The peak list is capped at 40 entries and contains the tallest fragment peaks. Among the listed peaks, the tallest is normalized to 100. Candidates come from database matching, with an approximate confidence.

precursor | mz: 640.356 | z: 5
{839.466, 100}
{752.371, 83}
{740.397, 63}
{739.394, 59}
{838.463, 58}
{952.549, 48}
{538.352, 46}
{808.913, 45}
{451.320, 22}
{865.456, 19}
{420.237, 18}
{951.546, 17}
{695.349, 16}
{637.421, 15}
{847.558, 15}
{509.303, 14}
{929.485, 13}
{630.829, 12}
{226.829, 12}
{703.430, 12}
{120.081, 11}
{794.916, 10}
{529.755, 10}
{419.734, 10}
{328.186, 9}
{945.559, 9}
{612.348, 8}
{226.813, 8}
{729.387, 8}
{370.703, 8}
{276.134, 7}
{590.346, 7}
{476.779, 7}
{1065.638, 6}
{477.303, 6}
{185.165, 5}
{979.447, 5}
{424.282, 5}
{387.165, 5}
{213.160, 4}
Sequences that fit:
  [TMTpro]-AGAGIARDEDENLIQFQFAPLVSK[TMTpro], 90%
Modified residues: a TMTpro tag on the N-terminus and a TMTpro tag on K24 | Formula: C131[13C]14H231N33[15N]4O43 | Share of listed intensity explained: 36% | Bonds covered: 10 of 23 | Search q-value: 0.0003 | Order not shown by the fragments: A1-D10, F16-A19, P20-L21
Interpreted peaks: F immonium = 120.081, y(5)²⁺ = 424.282, y(1) = 451.320, y(2) = 538.352, b(10)²⁺ = 630.829, y(3) = 637.421, b(11)²⁺ = 695.349, b(12)²⁺ = 752.371, b(13)²⁺ = 808.913, y(5) = 847.558, b(14)²⁺ = 865.456, b(15)²⁺ = 929.485

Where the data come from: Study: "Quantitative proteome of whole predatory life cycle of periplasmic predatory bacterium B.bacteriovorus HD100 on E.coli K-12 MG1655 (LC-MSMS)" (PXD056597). The sample analysed here came from Bdellovibrio bacteriovorus HD100. Sample details: strain: HD100 and K-12 MG1655; material: cell pellet; genotype: wild type; medium: Ca/HEPES buffer. Protein cleavage by trypsin. Acquisition instrument: Orbitrap Fusion Lumos.